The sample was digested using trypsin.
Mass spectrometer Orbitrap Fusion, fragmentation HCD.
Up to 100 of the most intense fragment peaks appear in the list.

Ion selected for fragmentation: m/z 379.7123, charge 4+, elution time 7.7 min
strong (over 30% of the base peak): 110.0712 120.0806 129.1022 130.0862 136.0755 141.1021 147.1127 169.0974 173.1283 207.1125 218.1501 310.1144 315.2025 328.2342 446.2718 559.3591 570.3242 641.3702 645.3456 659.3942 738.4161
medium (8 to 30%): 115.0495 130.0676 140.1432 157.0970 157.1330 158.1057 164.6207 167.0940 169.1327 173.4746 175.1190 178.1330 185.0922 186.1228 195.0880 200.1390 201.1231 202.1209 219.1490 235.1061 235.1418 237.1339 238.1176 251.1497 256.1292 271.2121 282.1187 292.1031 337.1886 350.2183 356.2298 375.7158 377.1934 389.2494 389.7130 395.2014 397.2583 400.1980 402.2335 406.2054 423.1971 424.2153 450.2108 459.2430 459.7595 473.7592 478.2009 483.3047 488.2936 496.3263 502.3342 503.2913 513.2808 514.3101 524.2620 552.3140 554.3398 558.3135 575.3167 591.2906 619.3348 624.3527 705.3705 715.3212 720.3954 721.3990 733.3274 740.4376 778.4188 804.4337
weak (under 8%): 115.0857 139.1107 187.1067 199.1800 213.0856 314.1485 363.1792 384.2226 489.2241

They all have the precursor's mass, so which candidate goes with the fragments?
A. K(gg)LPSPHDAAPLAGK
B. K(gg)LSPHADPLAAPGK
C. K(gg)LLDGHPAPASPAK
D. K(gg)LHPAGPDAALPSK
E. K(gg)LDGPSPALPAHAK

C fits best.

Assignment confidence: 0.99
Peaks accounted for: H immonium 110.0712 | y1-H2O 129.1022 | y1-NH3 130.0862 | y1 147.1127 | y3++ 158.1057 | y2-H2O 200.1390 | y2-NH3 201.1231 | y2 218.1501 | int(PAS-H2O) 238.1176 | int(PAS) 256.1292 | int(DGH) 310.1144 | y3 315.2025 | a2 328.2342 | int(PAPA) 337.1886 | b2 356.2298 | int(GHPA) 363.1792 | y4-H2O 384.2226 | b6++ 389.7130 | y4 402.2335 | int(LDGH) 423.1971 | int(PAPAS) 424.2153 | b8++ 473.7592 | b9-H2O++ 513.2808 | y11++ 524.2620 | y6-H2O 552.3140 | y6 570.3242 | y8-H2O 720.3954 | y8 738.4161 | b6 778.4188